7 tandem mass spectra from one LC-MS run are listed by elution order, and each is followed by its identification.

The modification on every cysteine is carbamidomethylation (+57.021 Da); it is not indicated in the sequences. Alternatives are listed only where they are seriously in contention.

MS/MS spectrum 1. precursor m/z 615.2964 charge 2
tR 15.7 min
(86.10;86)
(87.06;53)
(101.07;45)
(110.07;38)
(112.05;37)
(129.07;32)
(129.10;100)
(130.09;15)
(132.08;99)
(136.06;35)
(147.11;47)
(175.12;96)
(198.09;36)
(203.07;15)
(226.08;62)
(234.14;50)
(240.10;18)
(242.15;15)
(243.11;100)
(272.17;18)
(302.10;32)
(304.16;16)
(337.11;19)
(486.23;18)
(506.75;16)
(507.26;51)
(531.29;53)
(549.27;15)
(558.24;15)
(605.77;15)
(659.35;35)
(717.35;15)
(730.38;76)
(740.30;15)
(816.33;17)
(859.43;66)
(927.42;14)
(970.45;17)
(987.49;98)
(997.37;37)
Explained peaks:
L/I immonium 86.10
a1+ 87.06
Q immonium 101.07
y1+ 175.12
b2-NH3+ 226.08
b2+ 243.11
y2+ 304.16
y4+ 531.29
y9-H2O++ 549.27
y5+ 659.35
y6+ 730.38
y7+ 859.43
y8-NH3+ 970.45
y8+ 987.49
Proposed peptide: NQQEAQNIER 99%
Calculated monoisotopic mass: 1228.5796 Da; Neutral mass: 1228.578 Da

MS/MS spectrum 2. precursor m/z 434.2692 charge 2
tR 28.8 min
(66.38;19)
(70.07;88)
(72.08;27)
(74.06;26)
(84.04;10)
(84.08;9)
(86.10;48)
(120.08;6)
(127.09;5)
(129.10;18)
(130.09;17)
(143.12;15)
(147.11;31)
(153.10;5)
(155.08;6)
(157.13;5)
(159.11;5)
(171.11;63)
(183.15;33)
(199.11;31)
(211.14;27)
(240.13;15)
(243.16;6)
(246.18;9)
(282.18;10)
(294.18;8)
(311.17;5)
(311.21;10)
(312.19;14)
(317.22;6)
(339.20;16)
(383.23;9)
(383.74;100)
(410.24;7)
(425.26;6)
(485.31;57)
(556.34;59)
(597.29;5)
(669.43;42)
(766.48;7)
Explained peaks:
P immonium 70.07
V immonium 72.08
a1+ 74.06
K-NH3 immonium 84.08
L/I immonium 86.10
y1-H2O+ 129.10
y1-NH3+ 130.09
y1+ 147.11
a2+ 171.11
internal PL-CO 183.15
b2+ 199.11
internal PL 211.14
internal APA 240.13
y5++ 243.16
y2+ 246.18
internal PLA 282.18
b3-H2O+ 294.18
internal APAA 311.17
b3+ 312.19
y3+ 317.22
internal PAAV 339.20
b4+ 383.23
y8++ 383.74
p-H2O++ 425.26
y5+ 485.31
y6+ 556.34
y7+ 669.43
y8+ 766.48
Proposed peptide: TPLAPAAVK 99%
Calculated monoisotopic mass: 866.5226 Da; Neutral mass: 866.524 Da

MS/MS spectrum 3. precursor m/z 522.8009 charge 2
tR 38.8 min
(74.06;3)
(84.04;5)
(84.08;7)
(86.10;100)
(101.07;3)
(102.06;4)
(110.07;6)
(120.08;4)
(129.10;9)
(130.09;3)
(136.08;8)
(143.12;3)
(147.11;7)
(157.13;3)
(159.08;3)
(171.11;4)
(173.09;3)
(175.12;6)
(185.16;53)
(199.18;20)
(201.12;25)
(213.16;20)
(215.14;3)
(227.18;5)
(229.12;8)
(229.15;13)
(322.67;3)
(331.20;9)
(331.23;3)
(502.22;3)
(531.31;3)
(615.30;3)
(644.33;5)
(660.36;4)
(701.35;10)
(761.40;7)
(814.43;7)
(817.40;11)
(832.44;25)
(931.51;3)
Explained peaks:
T immonium 74.06
E-H2O immonium 84.04
K-NH3 immonium 84.08
L/I immonium 86.10
E immonium 102.06
y1-H2O+ 129.10
y1-NH3+ 130.09
internal VA-CO 143.12
y1+ 147.11
internal VA 171.11
internal AT 173.09
a2+ 185.16
y2-NH3+ 201.12
b2+ 213.16
y3+ 331.23
y5+ 531.31
y6+ 660.36
y7+ 761.40
y8-H2O+ 814.43
y8+ 832.44
y9+ 931.51
Proposed peptide: LVATEAELAK 99%
Calculated monoisotopic mass: 1043.5863 Da; Neutral mass: 1043.587 Da

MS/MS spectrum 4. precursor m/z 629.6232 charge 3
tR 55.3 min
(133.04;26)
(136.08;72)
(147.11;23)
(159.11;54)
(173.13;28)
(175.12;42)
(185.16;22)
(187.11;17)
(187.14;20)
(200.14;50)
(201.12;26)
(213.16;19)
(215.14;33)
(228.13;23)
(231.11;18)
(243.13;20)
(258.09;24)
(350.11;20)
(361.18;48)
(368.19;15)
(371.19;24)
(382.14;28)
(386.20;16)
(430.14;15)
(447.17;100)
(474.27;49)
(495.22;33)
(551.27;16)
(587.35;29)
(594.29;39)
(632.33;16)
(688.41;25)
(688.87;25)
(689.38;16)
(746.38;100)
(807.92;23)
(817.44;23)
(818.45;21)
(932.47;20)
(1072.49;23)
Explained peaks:
C(cam) immonium 133.04
y1+ 175.12
y3+ 361.18
b3+ 382.14
y4+ 474.27
b4+ 495.22
y5+ 587.35
b5+ 594.29
y7+ 817.44
y8+ 932.47
Proposed peptide: DHEIVCNSDETLIGER 99%
Calculated monoisotopic mass: 1885.8476 Da; Neutral mass: 1885.848 Da

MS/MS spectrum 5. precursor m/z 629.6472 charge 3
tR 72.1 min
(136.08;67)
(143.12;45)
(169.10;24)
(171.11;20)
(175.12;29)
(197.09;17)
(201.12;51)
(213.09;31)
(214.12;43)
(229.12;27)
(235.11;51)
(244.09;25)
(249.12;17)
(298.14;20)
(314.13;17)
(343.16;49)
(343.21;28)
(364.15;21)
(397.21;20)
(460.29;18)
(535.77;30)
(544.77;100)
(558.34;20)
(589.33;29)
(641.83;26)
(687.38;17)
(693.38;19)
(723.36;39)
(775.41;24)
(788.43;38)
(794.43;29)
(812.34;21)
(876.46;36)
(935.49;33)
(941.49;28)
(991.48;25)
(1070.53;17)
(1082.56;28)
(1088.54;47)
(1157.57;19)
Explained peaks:
Y immonium 136.08
y1+ 175.12
b2-NH3+ 197.09
b2+ 214.12
b3+ 343.16
y3+ 343.21
internal YAE 364.15
y5+ 558.34
y11++ 641.83
y6+ 687.38
y12++ 723.36
y7+ 788.43
y8+ 935.49
y9+ 1082.56
Proposed peptide: VNEVYAEFFTESKPAR 99%
Calculated monoisotopic mass: 1885.9210 Da; Neutral mass: 1885.920 Da

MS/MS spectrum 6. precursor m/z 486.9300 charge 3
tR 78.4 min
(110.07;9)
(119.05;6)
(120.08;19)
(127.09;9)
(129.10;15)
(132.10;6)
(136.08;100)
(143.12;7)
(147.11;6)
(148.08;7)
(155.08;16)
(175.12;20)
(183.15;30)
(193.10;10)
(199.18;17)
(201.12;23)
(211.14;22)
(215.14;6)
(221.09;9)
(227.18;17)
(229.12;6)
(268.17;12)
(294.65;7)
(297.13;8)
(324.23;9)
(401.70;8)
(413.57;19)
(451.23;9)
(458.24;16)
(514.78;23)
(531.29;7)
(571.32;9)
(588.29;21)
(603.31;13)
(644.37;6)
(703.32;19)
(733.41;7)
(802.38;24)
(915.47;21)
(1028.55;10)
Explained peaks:
H immonium 110.07
F immonium 120.08
internal GP-CO 127.09
Y immonium 136.08
internal GP 155.08
y1+ 175.12
internal PL-CO 183.15
a2+ 193.10
internal LL-CO 199.18
internal PL 211.14
b2+ 221.09
internal LL 227.18
internal GPL 268.17
y4++ 294.65
internal PLL 324.23
y6++ 401.70
y10+++ 413.57
y3+ 451.23
y7++ 458.24
y8++ 514.78
y9++ 571.32
y4+ 588.29
y5+ 703.32
y6+ 802.38
y7+ 915.47
y8+ 1028.55
Proposed peptide: YGPLLLVDHFER 99%
Calculated monoisotopic mass: 1457.7667 Da; Neutral mass: 1457.768 Da

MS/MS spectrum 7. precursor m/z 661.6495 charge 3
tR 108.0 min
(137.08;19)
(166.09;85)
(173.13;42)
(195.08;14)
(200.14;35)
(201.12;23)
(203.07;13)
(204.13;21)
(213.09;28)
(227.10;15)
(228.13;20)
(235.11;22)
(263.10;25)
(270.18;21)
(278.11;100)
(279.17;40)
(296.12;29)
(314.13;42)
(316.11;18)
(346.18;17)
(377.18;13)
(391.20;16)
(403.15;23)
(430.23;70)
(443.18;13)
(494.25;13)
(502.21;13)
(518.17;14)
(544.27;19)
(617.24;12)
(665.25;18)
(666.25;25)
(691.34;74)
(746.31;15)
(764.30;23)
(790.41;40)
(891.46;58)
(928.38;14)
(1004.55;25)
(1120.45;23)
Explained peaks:
y2+ 204.13
b2-H2O+ 213.09
b3-H2O+ 314.13
y6++ 346.18
y4+ 430.23
b4-H2O+ 443.18
y5+ 544.27
y6+ 691.34
y7+ 790.41
y8+ 891.46
y9+ 1004.55
Proposed peptide: (+42.01)-STTEGFDQALTVFNPEGK 90%
Calculated monoisotopic mass: 1981.9269 Da; Neutral mass: 1981.927 Da

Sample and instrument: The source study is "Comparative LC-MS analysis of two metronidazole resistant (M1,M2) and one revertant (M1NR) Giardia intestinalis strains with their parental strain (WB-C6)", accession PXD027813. Sample from Giardia lamblia ATCC 50803. Trophozoites grown to 80% confluence in TYI-S-33, PBS-washed pellets lysed in octyl glucopyranoside/6 M urea, reduced, alkylated, on-filter trypsin digest; label-free 150 min C18 reversed-phase gradient on Q Exactive Plus Orbitrap. The proteins were cleaved with trypsin. Fragmentation by HCD; spectra measured on Q Exactive Plus.